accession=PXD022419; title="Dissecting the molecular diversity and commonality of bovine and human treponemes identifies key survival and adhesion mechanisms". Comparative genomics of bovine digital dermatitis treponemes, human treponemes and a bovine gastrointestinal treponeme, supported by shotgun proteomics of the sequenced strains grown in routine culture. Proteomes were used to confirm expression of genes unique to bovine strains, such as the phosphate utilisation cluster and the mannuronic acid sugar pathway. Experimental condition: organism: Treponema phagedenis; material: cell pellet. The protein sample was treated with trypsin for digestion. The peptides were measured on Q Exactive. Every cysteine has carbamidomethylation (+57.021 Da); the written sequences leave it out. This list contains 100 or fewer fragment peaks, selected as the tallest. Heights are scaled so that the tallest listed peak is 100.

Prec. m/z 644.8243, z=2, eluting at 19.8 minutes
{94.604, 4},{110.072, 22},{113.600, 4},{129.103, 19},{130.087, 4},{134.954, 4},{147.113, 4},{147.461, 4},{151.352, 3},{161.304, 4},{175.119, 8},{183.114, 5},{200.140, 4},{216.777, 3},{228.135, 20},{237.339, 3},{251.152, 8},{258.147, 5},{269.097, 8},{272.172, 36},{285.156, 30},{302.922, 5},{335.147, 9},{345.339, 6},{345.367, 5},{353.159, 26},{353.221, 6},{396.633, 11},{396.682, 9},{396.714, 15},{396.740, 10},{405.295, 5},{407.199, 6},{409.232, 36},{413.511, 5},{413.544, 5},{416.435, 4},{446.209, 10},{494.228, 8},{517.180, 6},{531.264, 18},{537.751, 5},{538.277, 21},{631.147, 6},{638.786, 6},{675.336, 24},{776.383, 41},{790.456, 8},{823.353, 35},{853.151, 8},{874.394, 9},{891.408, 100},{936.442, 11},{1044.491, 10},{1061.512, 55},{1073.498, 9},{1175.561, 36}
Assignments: y1 175.12; y2 272.17; y3 409.23; y4 538.28; y5 675.34; y6 776.38; y7 891.41; y7²⁺ 446.21; y9 1061.51; y9²⁺ 531.26; y10 1175.56; b2 228.14; b3 285.16; y9-NH3 1044.49; a2 200.14; Imm-H 110.07
Leading candidate: LNGIDTHEHPR (firm)
Chemical formula: C54H85N19O18
Mass error: +1.6 ppm
Explained intensity: 60%
Backbone bonds with an ion: 10 of 10
Protein match: Uracil phosphoribosyltransferase (upp, A0A0B7GS01)
Position in protein: 313-323
Measured neutral mass: 1287.634 Da
Looks chimeric with: SQHIAEESMEK (2+), giving y1 147.11; b3 353.16; y3 407.20; y4 494.23; y7 823.35; y8 936.44; y9 1073.50